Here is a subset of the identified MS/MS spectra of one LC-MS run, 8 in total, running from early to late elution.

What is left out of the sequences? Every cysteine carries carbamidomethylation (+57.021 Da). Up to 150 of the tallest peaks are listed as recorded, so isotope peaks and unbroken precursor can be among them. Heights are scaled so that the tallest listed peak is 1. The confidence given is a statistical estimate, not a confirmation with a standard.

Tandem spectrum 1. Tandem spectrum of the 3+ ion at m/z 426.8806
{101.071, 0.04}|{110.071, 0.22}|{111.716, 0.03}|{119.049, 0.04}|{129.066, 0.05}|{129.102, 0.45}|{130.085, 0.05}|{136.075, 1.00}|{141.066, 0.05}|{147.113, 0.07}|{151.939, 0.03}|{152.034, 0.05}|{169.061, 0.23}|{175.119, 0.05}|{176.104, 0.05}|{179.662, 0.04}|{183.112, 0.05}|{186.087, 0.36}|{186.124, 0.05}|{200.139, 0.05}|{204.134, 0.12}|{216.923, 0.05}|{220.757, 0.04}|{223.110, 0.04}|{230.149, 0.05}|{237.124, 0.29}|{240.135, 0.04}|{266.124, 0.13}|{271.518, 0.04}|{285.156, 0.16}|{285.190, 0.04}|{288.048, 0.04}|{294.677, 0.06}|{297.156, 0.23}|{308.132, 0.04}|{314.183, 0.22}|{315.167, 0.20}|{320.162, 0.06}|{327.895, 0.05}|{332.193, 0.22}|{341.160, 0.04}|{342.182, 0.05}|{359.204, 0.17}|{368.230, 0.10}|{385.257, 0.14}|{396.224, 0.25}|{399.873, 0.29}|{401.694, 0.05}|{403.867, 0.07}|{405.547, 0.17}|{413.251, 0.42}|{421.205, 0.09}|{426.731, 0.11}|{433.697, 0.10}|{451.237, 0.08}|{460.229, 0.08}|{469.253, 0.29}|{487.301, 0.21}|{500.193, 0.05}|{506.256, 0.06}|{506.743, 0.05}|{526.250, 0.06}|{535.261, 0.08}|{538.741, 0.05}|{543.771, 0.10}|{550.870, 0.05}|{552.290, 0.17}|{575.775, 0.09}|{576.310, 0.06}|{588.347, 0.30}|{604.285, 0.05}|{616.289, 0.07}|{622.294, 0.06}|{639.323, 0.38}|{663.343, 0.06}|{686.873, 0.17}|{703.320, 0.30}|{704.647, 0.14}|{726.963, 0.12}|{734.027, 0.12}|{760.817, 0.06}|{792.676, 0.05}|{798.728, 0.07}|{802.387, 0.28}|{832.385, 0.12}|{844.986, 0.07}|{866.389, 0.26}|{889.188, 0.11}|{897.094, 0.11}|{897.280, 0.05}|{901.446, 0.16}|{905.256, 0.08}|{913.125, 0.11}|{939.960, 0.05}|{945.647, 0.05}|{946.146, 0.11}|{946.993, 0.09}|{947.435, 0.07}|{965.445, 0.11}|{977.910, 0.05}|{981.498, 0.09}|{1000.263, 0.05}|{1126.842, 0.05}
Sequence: KGQVYSM[Oxidation]HQGK, 0.99
Formula: C54H87N17O17S
Source protein: Outer envelope protein 80 (KIW84_057916, A0A9D4X4X6)
Species: Pisum sativum
Precursor neutral mass: 1277.620 Da
Ions assigned: [(136.075, "imm Y"), (129.102, "y1-H2O"), (413.251, "b4"), (639.323, "y6-CH4SO"), (703.320, "y6"), (469.253, "y4"), (802.387, "y7-CH4SO"), (866.389, "y7"), (396.224, "b4-NH3"), (297.156, "b3-NH3"), (332.193, "y3"), (314.183, "b3"), (110.071, "imm H"), (315.167, "y3-NH3"), (552.290, "y5-CH4SO"), (405.547, "precursor-CH4SO^3"), (285.156, "int GQV"), (385.257, "a4"), (204.134, "y2"), (965.445, "y8"), (543.771, "y10-CH4SO^2"), (433.697, "y7^2"), (421.205, "precursor-NH3^3"), (575.775, "y10^2"), (147.113, "y1"), (947.435, "b8"), (616.289, "y5"), (576.310, "b5"), (663.343, "b6"), (130.085, "y1-NH3"), (538.741, "y9-NH3^2"), (186.124, "b2"), (401.694, "y7-CH4SO^2"), (500.193, "int SM[Oxidation]HQ"), (101.071, "imm Q")]

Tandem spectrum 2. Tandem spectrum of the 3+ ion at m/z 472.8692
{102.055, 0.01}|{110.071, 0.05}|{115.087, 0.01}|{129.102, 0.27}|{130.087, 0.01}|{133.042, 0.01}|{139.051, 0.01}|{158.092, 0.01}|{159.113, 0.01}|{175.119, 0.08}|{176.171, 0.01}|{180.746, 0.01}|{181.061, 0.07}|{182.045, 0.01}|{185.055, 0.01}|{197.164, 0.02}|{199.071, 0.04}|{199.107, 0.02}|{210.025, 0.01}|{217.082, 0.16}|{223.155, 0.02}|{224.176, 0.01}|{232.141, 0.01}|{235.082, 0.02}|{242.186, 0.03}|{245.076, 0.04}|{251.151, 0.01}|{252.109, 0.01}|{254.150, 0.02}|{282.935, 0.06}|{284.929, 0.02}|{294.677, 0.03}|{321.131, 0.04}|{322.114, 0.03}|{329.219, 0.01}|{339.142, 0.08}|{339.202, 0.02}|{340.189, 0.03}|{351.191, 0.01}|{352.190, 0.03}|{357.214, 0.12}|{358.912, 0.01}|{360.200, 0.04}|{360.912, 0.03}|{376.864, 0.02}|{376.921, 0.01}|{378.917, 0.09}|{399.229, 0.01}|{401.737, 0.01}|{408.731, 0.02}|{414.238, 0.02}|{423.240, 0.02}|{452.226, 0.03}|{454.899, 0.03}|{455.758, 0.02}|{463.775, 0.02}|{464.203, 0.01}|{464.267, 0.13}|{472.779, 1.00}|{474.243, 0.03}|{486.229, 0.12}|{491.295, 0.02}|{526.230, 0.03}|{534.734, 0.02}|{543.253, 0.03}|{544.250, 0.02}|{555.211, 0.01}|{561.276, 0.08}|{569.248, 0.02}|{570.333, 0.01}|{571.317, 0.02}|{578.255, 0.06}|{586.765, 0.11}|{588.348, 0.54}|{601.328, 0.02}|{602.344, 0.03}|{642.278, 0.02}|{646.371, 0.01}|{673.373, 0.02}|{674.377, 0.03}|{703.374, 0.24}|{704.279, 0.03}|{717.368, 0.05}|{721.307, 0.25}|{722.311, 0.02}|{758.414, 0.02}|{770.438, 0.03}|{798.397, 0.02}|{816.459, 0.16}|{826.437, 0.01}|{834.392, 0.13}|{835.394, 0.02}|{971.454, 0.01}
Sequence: DESNHICSNGQR, 0.99
Formula: C53H85N21O23S
Precursor neutral mass: 1415.586 Da
Ions assigned: [(721.307, "y6"), (217.082, "a2"), (834.392, "y7"), (486.229, "y8^2"), (586.765, "y10^2"), (175.119, "y1"), (339.142, "int SNH"), (561.276, "y5"), (578.255, "y10-NH3^2"), (110.071, "imm H"), (360.200, "y3"), (321.131, "int SNH-H2O"), (245.076, "b2"), (704.279, "y6-NH3"), (452.226, "int SNHI"), (543.253, "y9^2"), (722.311, "y6 isotope"), (544.250, "y5-NH3"), (642.278, "y11-H2O^2"), (534.734, "y9-NH3^2"), (835.394, "y7 isotope"), (102.055, "imm E"), (971.454, "y8"), (133.042, "imm C(cam)"), (158.092, "y1-NH3")]

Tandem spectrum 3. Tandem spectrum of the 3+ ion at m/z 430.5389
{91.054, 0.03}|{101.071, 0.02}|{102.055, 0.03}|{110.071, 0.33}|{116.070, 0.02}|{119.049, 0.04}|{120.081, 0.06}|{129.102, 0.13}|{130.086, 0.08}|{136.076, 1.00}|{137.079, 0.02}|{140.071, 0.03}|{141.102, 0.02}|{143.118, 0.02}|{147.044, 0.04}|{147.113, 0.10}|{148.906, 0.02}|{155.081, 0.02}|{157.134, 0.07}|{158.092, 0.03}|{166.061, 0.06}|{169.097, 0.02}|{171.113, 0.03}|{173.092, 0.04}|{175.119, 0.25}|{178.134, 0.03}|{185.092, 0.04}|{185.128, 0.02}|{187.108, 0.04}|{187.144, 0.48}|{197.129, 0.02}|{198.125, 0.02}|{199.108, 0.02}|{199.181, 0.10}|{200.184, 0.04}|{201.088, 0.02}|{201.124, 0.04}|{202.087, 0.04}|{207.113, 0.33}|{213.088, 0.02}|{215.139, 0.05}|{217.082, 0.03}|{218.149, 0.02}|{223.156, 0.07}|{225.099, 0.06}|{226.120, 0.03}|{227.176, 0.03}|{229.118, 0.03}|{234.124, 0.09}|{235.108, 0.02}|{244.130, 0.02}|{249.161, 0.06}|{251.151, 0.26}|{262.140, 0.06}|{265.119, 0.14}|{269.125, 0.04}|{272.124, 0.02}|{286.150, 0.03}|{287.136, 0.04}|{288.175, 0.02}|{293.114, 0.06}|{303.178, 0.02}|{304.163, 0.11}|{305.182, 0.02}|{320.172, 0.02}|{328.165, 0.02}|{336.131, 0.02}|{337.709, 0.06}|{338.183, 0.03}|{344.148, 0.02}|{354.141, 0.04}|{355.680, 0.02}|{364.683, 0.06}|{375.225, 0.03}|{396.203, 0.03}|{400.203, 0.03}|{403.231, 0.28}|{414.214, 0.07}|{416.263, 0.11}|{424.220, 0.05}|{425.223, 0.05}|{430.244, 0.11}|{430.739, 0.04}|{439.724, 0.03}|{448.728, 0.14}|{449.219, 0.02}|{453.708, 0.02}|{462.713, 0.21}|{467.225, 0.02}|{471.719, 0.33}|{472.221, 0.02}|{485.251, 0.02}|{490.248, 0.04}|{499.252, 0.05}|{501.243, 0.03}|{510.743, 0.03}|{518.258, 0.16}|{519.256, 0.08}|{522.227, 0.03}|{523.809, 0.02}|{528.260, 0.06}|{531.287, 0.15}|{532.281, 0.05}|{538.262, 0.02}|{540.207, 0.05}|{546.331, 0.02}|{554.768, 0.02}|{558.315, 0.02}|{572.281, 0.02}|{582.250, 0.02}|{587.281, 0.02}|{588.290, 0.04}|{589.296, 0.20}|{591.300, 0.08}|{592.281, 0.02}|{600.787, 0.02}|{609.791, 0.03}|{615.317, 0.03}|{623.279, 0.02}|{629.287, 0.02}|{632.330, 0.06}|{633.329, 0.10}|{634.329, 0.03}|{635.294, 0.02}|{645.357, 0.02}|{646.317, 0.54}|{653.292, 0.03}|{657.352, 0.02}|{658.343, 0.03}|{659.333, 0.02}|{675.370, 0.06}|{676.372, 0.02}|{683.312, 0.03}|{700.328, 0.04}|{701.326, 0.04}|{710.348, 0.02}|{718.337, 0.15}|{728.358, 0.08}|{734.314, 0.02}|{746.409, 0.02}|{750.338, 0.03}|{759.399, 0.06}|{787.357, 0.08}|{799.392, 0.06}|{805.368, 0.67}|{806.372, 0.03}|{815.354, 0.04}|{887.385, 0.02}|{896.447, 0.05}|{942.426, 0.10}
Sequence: YETPAHTDIDK, 0.99
Formula: C56H84N14O21
Source protein: C-terminal processing peptidase (KIW84_063777, A0A9D4WAS5)
Species: Pisum sativum
Precursor neutral mass: 1288.595 Da
Ions assigned: [(136.076, "imm Y"), (110.071, "imm H"), (265.119, "a2"), (448.728, "y8^2"), (129.102, "y1-H2O"), (147.113, "y1"), (591.300, "y5"), (728.358, "y6"), (130.086, "y1-NH3"), (364.683, "y6^2"), (799.392, "y7"), (293.114, "b2"), (262.140, "y2"), (499.252, "y9^2"), (896.447, "y8"), (490.248, "y4"), (354.141, "int HTD"), (375.225, "y3"), (102.055, "imm E"), (400.203, "y7^2"), (439.724, "y8-H2O^2"), (336.131, "int HTD-H2O"), (710.348, "y6-H2O"), (554.768, "y10-H2O^2"), (244.130, "y2-H2O"), (137.079, "imm Y isotope"), (467.225, "int HTDI"), (355.680, "y6-H2O^2"), (344.148, "int DID")]
Probably co-isolated: AYLHSEADVER, 3+, precursor 430.54. Ions: y1 175.119, b2 235.108, y2 304.163, y3 403.231, b4 485.251, y4 518.258, b5 572.281, y5 589.296, b6 701.326, y6 718.337, y7 805.368, b8 887.385, y8 942.426

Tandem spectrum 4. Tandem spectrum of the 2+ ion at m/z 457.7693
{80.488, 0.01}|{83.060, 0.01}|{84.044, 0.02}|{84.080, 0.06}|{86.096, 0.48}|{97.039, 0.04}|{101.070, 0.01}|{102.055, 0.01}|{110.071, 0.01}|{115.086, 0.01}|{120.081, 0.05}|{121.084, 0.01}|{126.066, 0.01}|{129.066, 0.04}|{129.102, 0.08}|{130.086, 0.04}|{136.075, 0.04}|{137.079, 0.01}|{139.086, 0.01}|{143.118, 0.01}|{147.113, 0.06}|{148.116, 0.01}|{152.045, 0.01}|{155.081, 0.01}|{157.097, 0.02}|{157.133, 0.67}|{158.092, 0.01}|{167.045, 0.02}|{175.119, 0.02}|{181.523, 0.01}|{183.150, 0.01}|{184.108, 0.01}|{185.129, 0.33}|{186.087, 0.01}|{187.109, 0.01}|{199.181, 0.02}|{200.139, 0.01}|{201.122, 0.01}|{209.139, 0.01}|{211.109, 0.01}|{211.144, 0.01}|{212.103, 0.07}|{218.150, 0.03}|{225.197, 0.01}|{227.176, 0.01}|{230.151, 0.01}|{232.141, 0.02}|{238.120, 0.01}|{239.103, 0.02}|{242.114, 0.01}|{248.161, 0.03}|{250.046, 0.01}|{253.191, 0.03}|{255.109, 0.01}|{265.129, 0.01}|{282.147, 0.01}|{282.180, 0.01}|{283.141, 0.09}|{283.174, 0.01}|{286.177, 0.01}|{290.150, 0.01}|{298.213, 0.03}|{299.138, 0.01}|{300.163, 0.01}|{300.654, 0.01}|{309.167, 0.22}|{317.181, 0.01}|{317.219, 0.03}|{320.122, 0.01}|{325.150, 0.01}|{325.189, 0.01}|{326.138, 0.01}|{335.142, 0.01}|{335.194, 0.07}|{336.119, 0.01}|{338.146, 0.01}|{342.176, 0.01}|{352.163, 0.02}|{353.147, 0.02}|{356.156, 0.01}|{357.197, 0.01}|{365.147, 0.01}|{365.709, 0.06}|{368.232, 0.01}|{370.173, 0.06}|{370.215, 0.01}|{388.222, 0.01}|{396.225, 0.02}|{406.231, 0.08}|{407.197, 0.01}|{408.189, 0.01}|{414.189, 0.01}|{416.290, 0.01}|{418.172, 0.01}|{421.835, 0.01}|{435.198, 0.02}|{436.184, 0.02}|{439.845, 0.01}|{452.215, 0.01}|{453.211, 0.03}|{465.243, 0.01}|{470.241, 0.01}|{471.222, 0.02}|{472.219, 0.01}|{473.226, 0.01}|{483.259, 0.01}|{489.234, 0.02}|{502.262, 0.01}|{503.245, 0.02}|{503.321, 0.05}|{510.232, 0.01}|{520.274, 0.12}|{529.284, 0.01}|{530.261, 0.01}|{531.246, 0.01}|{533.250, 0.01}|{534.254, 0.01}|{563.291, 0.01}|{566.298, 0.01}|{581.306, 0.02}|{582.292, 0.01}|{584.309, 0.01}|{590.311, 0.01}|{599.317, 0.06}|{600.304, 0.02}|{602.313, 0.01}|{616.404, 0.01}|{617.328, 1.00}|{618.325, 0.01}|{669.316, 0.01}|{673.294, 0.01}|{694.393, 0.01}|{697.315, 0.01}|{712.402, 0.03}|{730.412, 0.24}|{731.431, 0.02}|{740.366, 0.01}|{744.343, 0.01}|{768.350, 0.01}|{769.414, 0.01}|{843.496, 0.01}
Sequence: ALLPNASTK, 0.99
Formula: C40H71N11O13
Source protein: ATP-dependent Clp protease proteolytic subunit (KIW84_065795, A0A9D5AAQ2)
Species: Pisum sativum
Precursor neutral mass: 913.524 Da
Ions assigned: [(617.328, "y6"), (157.133, "a2"), (86.096, "imm L/I"), (185.129, "b2"), (730.412, "y7"), (309.167, "y6^2"), (520.274, "y5"), (283.141, "int PNA"), (406.231, "y4"), (129.102, "y1-H2O"), (212.103, "int PN"), (335.194, "y3"), (84.080, "imm K-NH3"), (147.113, "y1"), (370.173, "int PNAS"), (365.709, "y7^2"), (599.317, "y6-H2O"), (130.086, "y1-NH3"), (248.161, "y2"), (298.213, "b3"), (712.402, "y7-H2O"), (199.181, "int LL-CO"), (396.225, "int LPNA"), (471.222, "int PNAST"), (503.245, "y5-NH3"), (600.304, "y6-NH3"), (183.150, "int LP-CO"), (388.222, "y4-H2O"), (211.144, "int LP"), (300.654, "y6-NH3^2"), (300.163, "y6-H2O^2"), (325.189, "int LPN"), (184.108, "int PN-CO"), (843.496, "y8"), (230.151, "y2-H2O"), (317.181, "y3-H2O"), (186.087, "int NA"), (148.116, "y1 isotope"), (158.092, "int NA-CO"), (227.176, "int LL"), (502.262, "y5-H2O"), (357.197, "y7-NH3^2")]

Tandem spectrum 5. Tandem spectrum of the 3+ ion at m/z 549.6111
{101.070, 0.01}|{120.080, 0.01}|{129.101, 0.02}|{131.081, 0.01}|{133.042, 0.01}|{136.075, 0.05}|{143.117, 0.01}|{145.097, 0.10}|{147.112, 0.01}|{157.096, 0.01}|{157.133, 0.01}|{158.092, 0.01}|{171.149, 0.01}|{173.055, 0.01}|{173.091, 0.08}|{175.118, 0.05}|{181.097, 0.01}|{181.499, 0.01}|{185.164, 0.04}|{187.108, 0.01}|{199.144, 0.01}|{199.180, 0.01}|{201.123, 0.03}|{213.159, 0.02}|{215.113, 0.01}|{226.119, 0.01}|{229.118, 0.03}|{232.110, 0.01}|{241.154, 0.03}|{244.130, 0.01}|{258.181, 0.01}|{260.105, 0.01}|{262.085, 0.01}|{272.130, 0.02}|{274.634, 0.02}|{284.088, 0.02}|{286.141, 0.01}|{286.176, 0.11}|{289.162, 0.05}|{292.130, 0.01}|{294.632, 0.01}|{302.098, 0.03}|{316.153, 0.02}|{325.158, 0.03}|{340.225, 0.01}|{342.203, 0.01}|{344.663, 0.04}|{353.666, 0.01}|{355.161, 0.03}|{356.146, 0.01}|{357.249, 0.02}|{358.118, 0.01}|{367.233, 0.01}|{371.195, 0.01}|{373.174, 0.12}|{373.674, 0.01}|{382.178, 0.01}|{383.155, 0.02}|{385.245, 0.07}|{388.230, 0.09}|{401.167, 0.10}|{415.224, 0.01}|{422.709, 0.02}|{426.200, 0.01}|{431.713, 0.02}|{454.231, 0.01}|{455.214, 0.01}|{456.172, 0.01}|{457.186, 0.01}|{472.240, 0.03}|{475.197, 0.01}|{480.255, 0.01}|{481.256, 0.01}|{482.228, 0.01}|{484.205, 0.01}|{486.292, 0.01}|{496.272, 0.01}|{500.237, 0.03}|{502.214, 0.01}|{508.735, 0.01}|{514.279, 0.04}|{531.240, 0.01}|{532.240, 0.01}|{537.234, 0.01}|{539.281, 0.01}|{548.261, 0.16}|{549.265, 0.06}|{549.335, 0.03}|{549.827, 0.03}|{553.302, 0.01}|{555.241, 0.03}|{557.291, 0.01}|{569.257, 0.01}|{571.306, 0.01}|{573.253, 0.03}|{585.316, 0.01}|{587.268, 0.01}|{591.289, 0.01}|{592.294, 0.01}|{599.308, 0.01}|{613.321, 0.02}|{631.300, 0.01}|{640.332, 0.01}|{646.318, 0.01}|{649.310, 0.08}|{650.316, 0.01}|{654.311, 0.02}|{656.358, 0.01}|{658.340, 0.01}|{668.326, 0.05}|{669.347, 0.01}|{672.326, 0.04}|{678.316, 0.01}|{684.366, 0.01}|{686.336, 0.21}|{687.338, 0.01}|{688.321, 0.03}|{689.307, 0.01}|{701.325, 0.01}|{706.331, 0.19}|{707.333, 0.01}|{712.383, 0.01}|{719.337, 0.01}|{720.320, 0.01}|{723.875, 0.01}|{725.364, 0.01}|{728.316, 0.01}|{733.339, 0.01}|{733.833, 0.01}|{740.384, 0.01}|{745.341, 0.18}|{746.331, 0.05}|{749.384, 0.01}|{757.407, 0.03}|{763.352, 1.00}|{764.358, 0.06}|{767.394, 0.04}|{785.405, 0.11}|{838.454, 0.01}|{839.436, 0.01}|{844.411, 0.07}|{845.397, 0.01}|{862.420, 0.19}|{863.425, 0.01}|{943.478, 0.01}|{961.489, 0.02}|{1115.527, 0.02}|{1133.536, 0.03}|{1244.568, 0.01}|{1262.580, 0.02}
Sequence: TAIVEGDVVGGTCVNR, 0.99
Formula: C67H115N21O25S
Precursor neutral mass: 1645.811 Da
Ions assigned: [(763.352, "y7"), (686.336, "b7"), (862.420, "y8"), (706.331, "y6"), (745.341, "y7-H2O"), (373.174, "y7-H2O^2"), (286.176, "b3"), (785.405, "b8"), (145.097, "a2"), (401.167, "int VEGD"), (388.230, "y3"), (173.091, "b2"), (649.310, "y5"), (844.411, "y8-H2O"), (385.245, "b4"), (764.358, "y7 isotope"), (289.162, "y2"), (668.326, "b7-H2O"), (175.118, "y1"), (746.331, "y7-NH3"), (672.326, "y13-H2O^2"), (767.394, "b8-H2O"), (344.663, "y6-H2O^2"), (185.164, "int IV-CO"), (302.098, "int EGD"), (688.321, "y6-H2O"), (229.118, "int VE"), (325.158, "y5^2"), (472.240, "y9-H2O^2"), (757.407, "a8"), (1133.536, "y11"), (201.123, "int VE-CO"), (284.088, "int EGD-H2O"), (213.159, "int IV"), (274.634, "y4^2"), (431.713, "y8^2"), (129.101, "int VG-CO"), (316.153, "y5-H2O^2"), (961.489, "y9"), (357.249, "a4"), (1115.527, "y11-H2O"), (1262.580, "y12"), (422.709, "y8-H2O^2"), (371.195, "int GDVV"), (496.272, "b5-H2O"), (531.240, "y4-NH3"), (943.478, "y9-H2O"), (553.302, "b6-H2O"), (650.316, "y5 isotope"), (286.141, "int VEG"), (571.306, "b6"), (658.340, "a7"), (687.338, "b7 isotope"), (707.333, "y6 isotope"), (863.425, "y8 isotope"), (845.397, "y8-NH3"), (171.149, "int VV-CO"), (157.096, "int VG"), (475.197, "int TCVN"), (262.085, "int TC"), (1244.568, "y12-H2O"), (382.178, "y7^2"), (342.203, "int IVE"), (133.042, "imm C(cam)"), (158.092, "y1-NH3"), (689.307, "y6-NH3"), (631.300, "y5-H2O"), (373.674, "y7-H2O^2 isotope"), (260.105, "int CV"), (232.110, "int CV-CO"), (532.240, "y4-NH3 isotope"), (367.233, "b4-H2O"), (173.055, "int GD"), (353.666, "y6^2"), (199.144, "int VV"), (258.181, "a3")]

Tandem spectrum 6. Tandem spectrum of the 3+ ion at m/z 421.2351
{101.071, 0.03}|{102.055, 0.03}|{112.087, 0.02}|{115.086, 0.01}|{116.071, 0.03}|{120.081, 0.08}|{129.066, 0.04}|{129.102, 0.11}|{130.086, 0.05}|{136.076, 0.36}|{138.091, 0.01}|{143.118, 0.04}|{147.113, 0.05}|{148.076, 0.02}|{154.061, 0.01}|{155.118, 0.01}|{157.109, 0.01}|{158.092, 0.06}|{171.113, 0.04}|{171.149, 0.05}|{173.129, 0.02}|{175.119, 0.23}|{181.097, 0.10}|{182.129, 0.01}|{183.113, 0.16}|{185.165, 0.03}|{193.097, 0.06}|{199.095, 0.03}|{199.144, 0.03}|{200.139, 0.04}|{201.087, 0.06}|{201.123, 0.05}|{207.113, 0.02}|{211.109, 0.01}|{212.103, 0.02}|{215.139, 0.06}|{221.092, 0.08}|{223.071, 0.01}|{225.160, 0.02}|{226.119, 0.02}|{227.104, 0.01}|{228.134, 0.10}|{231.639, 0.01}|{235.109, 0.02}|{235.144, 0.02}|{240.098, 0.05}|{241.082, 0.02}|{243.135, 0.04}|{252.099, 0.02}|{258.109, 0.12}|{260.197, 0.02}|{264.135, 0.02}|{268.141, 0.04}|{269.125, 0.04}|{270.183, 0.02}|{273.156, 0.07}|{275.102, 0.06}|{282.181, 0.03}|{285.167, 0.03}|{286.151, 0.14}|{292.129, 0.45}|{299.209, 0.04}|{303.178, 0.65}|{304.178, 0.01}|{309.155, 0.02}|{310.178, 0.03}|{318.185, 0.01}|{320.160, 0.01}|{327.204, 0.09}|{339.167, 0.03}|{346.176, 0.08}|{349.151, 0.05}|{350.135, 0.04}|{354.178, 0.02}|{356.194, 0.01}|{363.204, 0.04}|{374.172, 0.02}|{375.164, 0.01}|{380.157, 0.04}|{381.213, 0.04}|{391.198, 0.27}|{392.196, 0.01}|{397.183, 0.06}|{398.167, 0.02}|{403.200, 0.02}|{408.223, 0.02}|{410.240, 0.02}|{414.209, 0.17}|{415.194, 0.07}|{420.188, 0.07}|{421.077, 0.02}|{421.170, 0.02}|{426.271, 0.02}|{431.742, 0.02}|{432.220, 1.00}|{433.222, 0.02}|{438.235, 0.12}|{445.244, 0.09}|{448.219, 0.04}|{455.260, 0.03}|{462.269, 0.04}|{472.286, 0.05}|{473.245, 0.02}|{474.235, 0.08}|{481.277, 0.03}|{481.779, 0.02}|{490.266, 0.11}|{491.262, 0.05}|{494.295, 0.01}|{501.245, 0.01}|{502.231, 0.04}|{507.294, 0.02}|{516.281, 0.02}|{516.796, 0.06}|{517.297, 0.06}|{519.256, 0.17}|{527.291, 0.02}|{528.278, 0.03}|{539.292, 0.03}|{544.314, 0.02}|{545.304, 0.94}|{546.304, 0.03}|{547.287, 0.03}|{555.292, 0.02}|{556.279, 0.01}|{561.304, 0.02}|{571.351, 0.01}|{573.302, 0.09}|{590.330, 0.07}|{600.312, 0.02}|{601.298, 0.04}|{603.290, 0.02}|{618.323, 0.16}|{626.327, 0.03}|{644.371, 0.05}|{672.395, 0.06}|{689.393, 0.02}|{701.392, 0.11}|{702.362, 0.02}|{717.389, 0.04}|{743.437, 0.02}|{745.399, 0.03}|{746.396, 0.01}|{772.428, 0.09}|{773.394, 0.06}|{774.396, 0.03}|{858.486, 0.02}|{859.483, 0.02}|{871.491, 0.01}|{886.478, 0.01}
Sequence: YQVVAGVIEQR, 0.99
Formula: C56H92N16O17
Source protein: Protein RETICULATA-RELATED 4 (KIW84_073881, A0A9D4VSL0)
Species: Pisum sativum
Precursor neutral mass: 1260.683 Da
Ions assigned: [(432.220, "y3"), (545.304, "y4"), (303.178, "y2"), (292.129, "b2"), (136.076, "imm Y"), (391.198, "b3"), (175.119, "y1"), (414.209, "y3-H2O"), (618.323, "b6"), (286.151, "y2-NH3"), (258.109, "int EQ"), (701.392, "y6"), (490.266, "b4"), (228.134, "int QV"), (327.204, "int QVV"), (772.428, "y7"), (590.330, "a6"), (415.194, "y3-NH3"), (273.156, "y4^2"), (158.092, "y1-NH3"), (215.139, "int IE-CO"), (275.102, "b2-NH3"), (171.149, "int VV-CO"), (240.098, "int EQ-H2O"), (644.371, "y5"), (143.118, "int VA-CO"), (363.204, "a3"), (200.139, "int QV-CO"), (243.135, "int IE"), (129.066, "int AG"), (601.298, "b6-NH3"), (171.113, "int VA"), (462.269, "a4"), (717.389, "b7"), (528.278, "y4-NH3"), (102.055, "imm E"), (199.144, "int VV"), (101.071, "imm Q"), (285.167, "y2-H2O"), (546.304, "y4 isotope"), (527.291, "y4-H2O"), (433.222, "y3 isotope"), (689.393, "a7"), (473.245, "b4-NH3"), (374.172, "b3-NH3"), (600.312, "b6-H2O"), (561.304, "b5"), (112.087, "imm R-NH3"), (264.135, "a2"), (270.183, "int VVA"), (157.109, "y1-H2O"), (871.491, "y8"), (304.178, "y2 isotope")]

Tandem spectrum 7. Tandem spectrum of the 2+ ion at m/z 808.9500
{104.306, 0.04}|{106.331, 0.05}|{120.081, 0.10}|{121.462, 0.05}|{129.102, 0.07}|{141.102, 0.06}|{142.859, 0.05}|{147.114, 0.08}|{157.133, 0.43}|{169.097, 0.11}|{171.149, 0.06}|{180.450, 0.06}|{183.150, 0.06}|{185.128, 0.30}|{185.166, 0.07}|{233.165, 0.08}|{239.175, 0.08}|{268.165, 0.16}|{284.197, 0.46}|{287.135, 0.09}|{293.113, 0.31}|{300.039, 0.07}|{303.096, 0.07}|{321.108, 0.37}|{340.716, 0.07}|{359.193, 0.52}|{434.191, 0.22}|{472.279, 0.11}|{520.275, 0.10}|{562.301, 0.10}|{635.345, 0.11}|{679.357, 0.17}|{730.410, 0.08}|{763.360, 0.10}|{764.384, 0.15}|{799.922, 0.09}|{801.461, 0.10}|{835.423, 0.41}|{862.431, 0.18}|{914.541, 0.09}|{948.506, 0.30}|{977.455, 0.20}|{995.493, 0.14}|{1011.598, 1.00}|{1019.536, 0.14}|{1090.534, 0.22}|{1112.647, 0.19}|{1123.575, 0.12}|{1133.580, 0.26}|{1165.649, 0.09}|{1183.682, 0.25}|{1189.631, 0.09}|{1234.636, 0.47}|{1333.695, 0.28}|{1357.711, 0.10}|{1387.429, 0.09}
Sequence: ALVVTNAIAEYLPDK, 0.99
Formula: C74H121N17O23
Precursor neutral mass: 1615.885 Da
Ions assigned: [(359.193, "y3"), (1234.636, "y11"), (284.197, "b3"), (157.133, "a2"), (835.423, "y7"), (293.113, "int EY"), (185.128, "b2"), (948.506, "y8"), (1333.695, "y12"), (1133.580, "y10"), (764.384, "y6"), (1019.536, "y9"), (472.279, "y4"), (635.345, "y5"), (287.135, "int TNA"), (147.114, "y1"), (129.102, "y1-H2O")]
Probably co-isolated: IFPAVLDVENPEFK, 2+, precursor 809.43. Ions: y4 520.275, y6 763.360, y7 862.431, y8 977.455, y12 1357.711

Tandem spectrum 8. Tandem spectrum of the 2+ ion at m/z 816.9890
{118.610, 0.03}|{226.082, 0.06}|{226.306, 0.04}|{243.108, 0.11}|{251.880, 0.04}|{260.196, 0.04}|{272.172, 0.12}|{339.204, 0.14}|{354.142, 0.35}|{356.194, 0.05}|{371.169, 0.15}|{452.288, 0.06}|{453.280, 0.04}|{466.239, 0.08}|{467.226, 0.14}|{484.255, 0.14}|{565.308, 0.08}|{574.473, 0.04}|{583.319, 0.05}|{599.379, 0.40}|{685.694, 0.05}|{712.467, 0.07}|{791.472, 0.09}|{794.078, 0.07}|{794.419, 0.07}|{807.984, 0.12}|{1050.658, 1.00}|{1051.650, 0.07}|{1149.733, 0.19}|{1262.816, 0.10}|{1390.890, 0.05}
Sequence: QNQLVPLQIPLELK, 0.99
Formula: C75H129N19O21
Source protein: DUF6821 domain-containing protein (KIW84_012363, A0A9D5BHD1)
Species: Pisum sativum
Precursor neutral mass: 1631.963 Da
Ions assigned: [(1050.658, "y9"), (599.379, "y5"), (354.142, "b3-NH3"), (1149.733, "y10"), (371.169, "b3"), (467.226, "b4-NH3"), (339.204, "int PLQ"), (484.255, "b4"), (807.984, "precursor-H2O^2"), (243.108, "b2"), (1262.816, "y11"), (565.308, "b5-H2O"), (466.239, "b4-H2O"), (712.467, "y6"), (452.288, "int PLQI"), (226.082, "b2-NH3"), (356.194, "int NQL"), (583.319, "b5"), (1390.890, "y12"), (260.196, "y2")]

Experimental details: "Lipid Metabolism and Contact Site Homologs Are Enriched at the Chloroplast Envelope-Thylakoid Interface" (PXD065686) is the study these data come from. The biological source of the sample is Lathyrus oleraceus. Conditions of this sample: material: chloroplast membrane fraction; extract: sucrose gradient membrane fraction, in-gel tryptic digest. Proteolytic enzyme: trypsin. Instrument used: Orbitrap Eclipse.